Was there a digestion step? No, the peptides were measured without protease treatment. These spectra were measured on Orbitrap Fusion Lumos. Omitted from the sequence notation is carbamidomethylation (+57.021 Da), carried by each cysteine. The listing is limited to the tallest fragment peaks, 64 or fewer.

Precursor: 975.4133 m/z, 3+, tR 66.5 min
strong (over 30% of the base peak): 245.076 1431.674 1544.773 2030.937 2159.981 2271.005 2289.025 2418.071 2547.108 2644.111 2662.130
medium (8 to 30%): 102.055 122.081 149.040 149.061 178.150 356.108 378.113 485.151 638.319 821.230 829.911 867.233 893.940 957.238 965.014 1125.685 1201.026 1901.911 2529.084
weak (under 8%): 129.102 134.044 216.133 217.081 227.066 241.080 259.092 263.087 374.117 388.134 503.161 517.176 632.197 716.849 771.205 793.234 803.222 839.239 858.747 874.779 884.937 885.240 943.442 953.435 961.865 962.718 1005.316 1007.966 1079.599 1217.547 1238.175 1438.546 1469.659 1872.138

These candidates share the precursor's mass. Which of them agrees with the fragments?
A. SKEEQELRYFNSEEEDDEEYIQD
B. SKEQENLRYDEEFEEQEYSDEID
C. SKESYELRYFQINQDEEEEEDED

C.

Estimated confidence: 99%
Annotation: 134.044 -> y1; 263.087 -> y2; 378.113 -> y3; 216.133 -> b2; 1431.674 -> b11; 1544.773 -> b12; 829.911 -> b13^2; 893.940 -> b14^2; 1901.911 -> b15; 2030.937 -> b16; 2159.981 -> b17; 2289.025 -> b18; 2418.071 -> b19; 2547.108 -> b20; 2662.130 -> b21; 245.076 -> y2-H2O; 1005.316 -> y8-H2O; 884.937 -> b14-H2O^2; 2271.005 -> b18-H2O; 1201.026 -> b19-NH3^2; 2529.084 -> b20-H2O; 2644.111 -> b21-H2O; 217.081 -> internal ES; 241.080 -> internal EE-H2O; 259.092 -> internal EE; 356.108 -> internal DEE-H2O; 374.117 -> internal DEE; 388.134 -> internal EEE; 503.161 -> internal DEEE; 517.176 -> internal EEEE; 102.055 -> immonium E